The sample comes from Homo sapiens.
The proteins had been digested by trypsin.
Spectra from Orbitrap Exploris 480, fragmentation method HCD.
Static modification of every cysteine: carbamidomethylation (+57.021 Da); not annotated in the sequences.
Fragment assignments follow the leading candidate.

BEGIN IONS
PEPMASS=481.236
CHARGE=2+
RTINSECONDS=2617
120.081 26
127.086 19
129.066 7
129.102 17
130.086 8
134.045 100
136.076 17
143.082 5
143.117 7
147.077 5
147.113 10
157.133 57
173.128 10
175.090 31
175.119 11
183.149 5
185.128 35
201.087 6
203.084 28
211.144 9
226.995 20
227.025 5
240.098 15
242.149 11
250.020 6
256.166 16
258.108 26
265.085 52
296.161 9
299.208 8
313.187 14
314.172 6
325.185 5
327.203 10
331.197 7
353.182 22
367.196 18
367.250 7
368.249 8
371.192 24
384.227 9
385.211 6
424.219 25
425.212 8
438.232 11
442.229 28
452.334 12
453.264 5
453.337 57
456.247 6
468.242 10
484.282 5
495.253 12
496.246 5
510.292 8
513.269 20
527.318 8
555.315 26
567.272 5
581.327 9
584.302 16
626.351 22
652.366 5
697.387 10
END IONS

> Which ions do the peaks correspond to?
134.045 y1; 157.133 a2; 265.085 y2; 185.128 b2; 442.229 b4; 555.315 b5; 424.219 b4-H2O; 371.192 int(IEQ); 626.351 b6; 353.182 int(IEQ-H2O); 256.166 int(LAA); 313.187 int(QLA); 697.387 b7; 296.161 b3-H2O; 384.227 int(QLAA); 527.318 a5; 314.172 b3

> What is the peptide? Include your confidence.
AIEQLAAMD (confidence 0.99)